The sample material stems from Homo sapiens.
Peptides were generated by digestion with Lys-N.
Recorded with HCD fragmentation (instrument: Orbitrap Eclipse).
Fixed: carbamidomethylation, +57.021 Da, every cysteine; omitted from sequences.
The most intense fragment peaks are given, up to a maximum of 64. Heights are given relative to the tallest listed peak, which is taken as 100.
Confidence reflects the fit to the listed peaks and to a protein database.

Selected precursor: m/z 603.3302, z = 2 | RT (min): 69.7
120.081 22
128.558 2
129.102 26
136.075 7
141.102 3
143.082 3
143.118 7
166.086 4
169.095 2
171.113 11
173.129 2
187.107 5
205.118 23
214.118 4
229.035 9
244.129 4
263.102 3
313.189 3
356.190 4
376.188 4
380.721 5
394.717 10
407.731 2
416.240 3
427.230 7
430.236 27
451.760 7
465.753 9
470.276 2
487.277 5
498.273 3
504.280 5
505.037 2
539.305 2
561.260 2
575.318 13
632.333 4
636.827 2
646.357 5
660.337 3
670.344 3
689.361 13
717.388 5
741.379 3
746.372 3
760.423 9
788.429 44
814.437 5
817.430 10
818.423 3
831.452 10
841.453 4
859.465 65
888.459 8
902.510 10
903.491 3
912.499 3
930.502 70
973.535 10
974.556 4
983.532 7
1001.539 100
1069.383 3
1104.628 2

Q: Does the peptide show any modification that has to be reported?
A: No modifications to list.

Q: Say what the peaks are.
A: y2 +VS (205.118), b2 +KD (244.129), b4 +FL (504.280), b5 +A (575.318), b6 +G (632.333), b7 +G (689.361), b8 +V (788.429), b8^2 (394.717), b9 +A (859.465), b9^2 (430.236), b10 +A (930.502), b10^2 (465.753), b11 +A (1001.539), y2-18 (187.107), b9-18 (841.453), b10-18 (912.499), b11-18 (983.532), a10 (902.510), internal AA (143.082), internal VA-28 (143.118), internal VA (171.113), internal GGV (214.118), internal DF (263.102), internal VAAA (313.189), internal DFL (376.188), Imm-F (120.081)

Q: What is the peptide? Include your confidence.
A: KDFLAGGVAAAVS
Probability: 0.99

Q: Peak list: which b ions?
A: b2, b4, b5, b6, b7, b8, b9, b10 and b11.

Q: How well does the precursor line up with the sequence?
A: Calc. m/z 603.3299, error +0.5 ppm.